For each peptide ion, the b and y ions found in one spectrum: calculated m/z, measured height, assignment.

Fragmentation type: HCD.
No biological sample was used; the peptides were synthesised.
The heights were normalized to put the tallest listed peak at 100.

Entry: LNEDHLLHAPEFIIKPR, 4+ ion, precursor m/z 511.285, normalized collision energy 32
175.12	9 y1,
228.13	16 b2,
257.18	5 y4 2+,
272.17	29 y2,
313.72	9 y5 2+,
387.26	17 y6 2+,
400.27	42 y3,
403.24	7 y10 3+,
478.63	5 y12 3+,
486.75	12 b8 2+,
500.30	100 y8 2+,
513.35	86 y4,
522.27	7 b9 2+,
524.31	17 y13 3+,
535.82	26 y9 2+,
562.65	17 y14 3+,
604.35	21 y10 2+,
605.67	21 y15 3+,
609.26	10 b5,
626.43	28 y5,
635.31	17 b11 2+,
643.68	61 y16 3+,
660.89	10 y11 2+,
708.85	19 b12 2+,
717.43	8 y12 2+,
722.35	15 b6,
765.39	3 b13 2+,
773.50	39 y6,
785.96	7 y13 2+,
835.43	5 b7,
843.48	5 y14 2+,
902.55	14 y7,
999.60	57 y8,
1043.53	6 b9,
1070.64	10 y9

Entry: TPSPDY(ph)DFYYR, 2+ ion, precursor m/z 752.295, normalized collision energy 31
175.12	20 y1,
199.11	22 b2,
286.14	11 b3,
338.18	11 y2,
501.25	6 y3,
609.73	100 y8 2+,
648.31	13 y4,
653.24	23 y9 2+,
701.77	18 y10 2+,
1006.37	6 y6,
1121.40	14 y7,
1218.45	59 y8,
1305.48	31 y9

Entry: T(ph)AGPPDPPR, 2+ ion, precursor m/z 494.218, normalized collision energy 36
175.12	17 y1,
253.06	2 b2,
272.17	2 y2,
291.16	17 y5 2+,
339.68	48 y6 2+,
369.22	100 y3,
484.25	4 y4,
581.30	22 y5,
678.36	16 y6,
735.38	4 y7,
806.42	3 y8